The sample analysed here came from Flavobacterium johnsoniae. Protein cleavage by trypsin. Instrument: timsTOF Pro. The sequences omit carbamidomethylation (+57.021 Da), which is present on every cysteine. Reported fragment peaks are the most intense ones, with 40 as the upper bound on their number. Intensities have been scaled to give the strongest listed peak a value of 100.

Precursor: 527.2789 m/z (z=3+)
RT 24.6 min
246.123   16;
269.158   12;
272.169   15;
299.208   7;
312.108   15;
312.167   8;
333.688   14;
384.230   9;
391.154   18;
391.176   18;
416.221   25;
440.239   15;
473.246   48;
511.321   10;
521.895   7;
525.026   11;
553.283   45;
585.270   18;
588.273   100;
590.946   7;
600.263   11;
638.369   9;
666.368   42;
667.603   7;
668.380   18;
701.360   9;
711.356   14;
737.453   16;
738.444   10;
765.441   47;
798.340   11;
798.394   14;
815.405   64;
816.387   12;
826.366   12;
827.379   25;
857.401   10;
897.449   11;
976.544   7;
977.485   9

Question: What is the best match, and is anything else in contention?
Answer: RHTSALVNIN(deam)GSPGR - 99%

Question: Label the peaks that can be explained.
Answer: 312.167 y3-NH3, 333.688 b6++, 416.221 y4, 440.239 b8++, 473.246 y5, 553.283 b5, 588.273 y6, 638.369 a6, 666.368 b6, 701.360 y7, 765.441 b7, 815.405 y8, 897.449 y9-NH3

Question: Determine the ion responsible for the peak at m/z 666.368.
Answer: Identity of m/z 666.368: b6 - the first 6 residues (RHTSAL), charge 1+.

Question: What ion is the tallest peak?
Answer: The m/z 588.273 peak is y6, meaning the last 6 residues (NGSPGR), charge 1+.

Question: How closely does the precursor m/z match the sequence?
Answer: The mass error is -4.9 ppm, as the calculated m/z is 527.2815.